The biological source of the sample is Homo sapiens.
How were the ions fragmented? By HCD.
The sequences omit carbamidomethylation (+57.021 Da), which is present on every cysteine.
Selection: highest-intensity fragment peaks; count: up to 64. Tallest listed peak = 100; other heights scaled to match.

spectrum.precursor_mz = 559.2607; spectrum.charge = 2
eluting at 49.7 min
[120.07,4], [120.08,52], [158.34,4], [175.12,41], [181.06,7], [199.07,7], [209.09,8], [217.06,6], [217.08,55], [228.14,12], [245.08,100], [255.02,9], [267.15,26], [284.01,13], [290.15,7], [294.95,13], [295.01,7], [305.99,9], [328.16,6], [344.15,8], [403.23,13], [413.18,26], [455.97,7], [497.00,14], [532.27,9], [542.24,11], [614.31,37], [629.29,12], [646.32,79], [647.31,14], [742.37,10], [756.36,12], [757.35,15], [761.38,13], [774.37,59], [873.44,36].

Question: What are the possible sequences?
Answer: {"DEVQNEIDR": "99%"}

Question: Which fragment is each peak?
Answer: 245.08 b2+; 646.32 y5+; 774.37 y6+; 217.08 a2+; 175.12 y1+; 873.44 y7+; 757.35 y6-NH3+; 403.23 y3+; 629.29 y5-NH3+; 228.14 internal-VQ; 756.36 y6-H2O+; 532.27 y4+; 344.15 b3+; 290.15 y2+

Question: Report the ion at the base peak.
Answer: At m/z 245.08 the ion is b2+, which denotes the first 2 residues (DE), charge 1+.